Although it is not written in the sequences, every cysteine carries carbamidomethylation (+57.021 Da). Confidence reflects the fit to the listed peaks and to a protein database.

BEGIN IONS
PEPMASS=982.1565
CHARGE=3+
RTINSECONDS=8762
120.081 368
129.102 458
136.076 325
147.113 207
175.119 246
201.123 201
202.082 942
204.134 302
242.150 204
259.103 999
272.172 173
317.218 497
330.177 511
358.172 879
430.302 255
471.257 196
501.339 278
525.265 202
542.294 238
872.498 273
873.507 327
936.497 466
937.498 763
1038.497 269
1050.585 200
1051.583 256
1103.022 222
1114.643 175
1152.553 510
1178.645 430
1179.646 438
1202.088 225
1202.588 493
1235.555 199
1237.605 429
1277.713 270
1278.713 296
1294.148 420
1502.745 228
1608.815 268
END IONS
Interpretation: NSGVIAVVEGTGDHPCEYMTGGIVAILGK (confidence 99%)
Mods: only the fixed ones | Chemical formula: C127H206N34O42S2 | Calculated monoisotopic mass: 2943.4470 Da | Mass error: +0.2 ppm | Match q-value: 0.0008 | Neutral mass: 2943.448 Da
Fragment ions:
m/z 129.102: y1-H2O
m/z 136.076: Imm-Y
m/z 147.113: y1
m/z 202.082: b2
m/z 204.134: y2
m/z 259.103: b3
m/z 317.218: y3
m/z 330.177: a4
m/z 358.172: b4
m/z 430.302: y4
m/z 471.257: b5
m/z 501.339: y5
m/z 525.265: b6-NH3
m/z 542.294: b6
m/z 1038.497: y20++
m/z 1103.022: y21++
m/z 1152.553: y22++
m/z 1202.088: y23++
m/z 1202.588: y23++ isotope
m/z 1237.605: y24++
m/z 1294.148: y25++
m/z 1608.815: y15

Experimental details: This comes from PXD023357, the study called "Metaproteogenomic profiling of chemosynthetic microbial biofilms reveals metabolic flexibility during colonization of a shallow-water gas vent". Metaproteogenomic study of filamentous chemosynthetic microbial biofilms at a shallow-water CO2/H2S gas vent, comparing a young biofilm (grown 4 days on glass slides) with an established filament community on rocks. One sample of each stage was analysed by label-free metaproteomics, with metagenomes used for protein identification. The protein sample was treated with trypsin for digestion.